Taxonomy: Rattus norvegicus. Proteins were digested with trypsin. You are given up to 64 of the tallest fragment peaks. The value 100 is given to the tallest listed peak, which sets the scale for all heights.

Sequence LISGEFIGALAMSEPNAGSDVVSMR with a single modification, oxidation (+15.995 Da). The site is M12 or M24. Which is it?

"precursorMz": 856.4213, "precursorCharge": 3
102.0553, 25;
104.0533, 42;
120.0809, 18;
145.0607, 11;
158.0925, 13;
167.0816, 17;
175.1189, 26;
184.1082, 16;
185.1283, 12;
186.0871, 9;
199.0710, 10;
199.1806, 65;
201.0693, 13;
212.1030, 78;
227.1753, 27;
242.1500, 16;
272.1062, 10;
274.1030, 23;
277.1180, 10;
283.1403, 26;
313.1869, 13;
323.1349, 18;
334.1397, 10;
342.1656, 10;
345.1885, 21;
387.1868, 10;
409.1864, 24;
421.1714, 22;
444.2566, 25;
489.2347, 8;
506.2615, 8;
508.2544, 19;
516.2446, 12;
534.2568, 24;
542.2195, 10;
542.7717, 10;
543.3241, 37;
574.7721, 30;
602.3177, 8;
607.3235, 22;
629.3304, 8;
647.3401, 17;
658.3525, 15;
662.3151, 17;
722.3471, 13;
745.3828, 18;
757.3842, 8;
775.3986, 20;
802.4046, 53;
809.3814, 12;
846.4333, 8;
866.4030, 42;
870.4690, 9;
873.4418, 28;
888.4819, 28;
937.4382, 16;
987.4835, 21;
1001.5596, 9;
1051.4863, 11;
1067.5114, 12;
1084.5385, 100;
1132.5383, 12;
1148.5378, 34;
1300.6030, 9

On the basis of y11++ at 574.7721, y8 at 866.4030 and y11 at 1148.5378, the site that fits is M24, not M12. M24 is the site: LISGEFIGALAMSEPNAGSDVVSM(ox)R.

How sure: 0.99
Peaks accounted for:
immonium E	102.06
immonium M	104.05
immonium F	120.08
y1-NH3	158.09
y1	175.12
a2	199.18
b2	227.18
internal IGA	242.15
internal SGE	274.10
internal PNA	283.14
internal GALA	313.19
internal GEF	334.14
y3-CH4SO	345.19
internal ISGE	387.19
y3	409.19
internal SGEF	421.17
y4-CH4SO	444.26
y4	508.25
internal PNAGSD	542.22
y11-CH4SO++	542.77
y5-CH4SO	543.32
y11++	574.77
y5	607.32
b6-H2O	629.33
b6	647.34
y6-CH4SO	658.35
y6	722.35
y7-CH4SO	745.38
y8-CH4SO	802.40
y7	809.38
y8	866.40
b9-H2O	870.47
y9-CH4SO	873.44
b9	888.48
y9	937.44
y10-CH4SO	987.48
b10	1001.56
y10	1051.49
y11-CH4SO	1084.54
y11	1148.54